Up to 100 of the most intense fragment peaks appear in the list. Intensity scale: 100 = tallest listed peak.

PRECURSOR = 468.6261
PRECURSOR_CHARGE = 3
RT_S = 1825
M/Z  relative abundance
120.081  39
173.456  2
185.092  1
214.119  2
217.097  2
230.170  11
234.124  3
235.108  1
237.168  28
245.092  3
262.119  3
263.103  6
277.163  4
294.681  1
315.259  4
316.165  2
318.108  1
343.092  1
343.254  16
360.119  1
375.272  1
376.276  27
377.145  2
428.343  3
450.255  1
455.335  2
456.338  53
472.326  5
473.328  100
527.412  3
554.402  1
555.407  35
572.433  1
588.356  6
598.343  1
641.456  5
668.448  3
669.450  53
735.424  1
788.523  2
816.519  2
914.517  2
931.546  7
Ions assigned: 376.28 (y(1)); 473.33 (y(2)); 237.17 (y(2)^2+); 588.36 (y(3)); 294.68 (y(3)^2+); 735.42 (y(4)); 343.25 (b(1)); 456.34 (b(2)); 555.41 (b(3)); 669.45 (b(4)); 816.52 (b(5)); 931.55 (b(6)); 914.52 (b(6)-NH3); 315.26 (a(1)); 428.34 (a(2)); 527.41 (a(3)); 641.46 (a(4)); 788.52 (a(5)); 214.12 (internal-VN); 234.12 (internal-NF-CO); 235.11 (internal-FD-CO); 262.12 (internal-NF); 263.10 (internal-FD); 377.15 (internal-NFD); 120.08 (imm. F); 230.17 (tag ion)
Top hit: (tmt)-LLVNFDPK(tmt)
Match probability: 99%
Chemical formula: C61[13C]8H112N12[15N]2O16 | Intensity explained: 92% | Protein: Dynein axonemal heavy chain 8 (DNAH8, Q96JB1) | Position in protein: 597-604 | Order not shown by the fragments: none

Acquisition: Organism: Homo sapiens. Recorded for this sample: material: sperm from semen; clinical group: normal. Enzyme used for proteolysis: trypsin. Peptides were fragmented with HCD and the spectra were recorded on Orbitrap Fusion.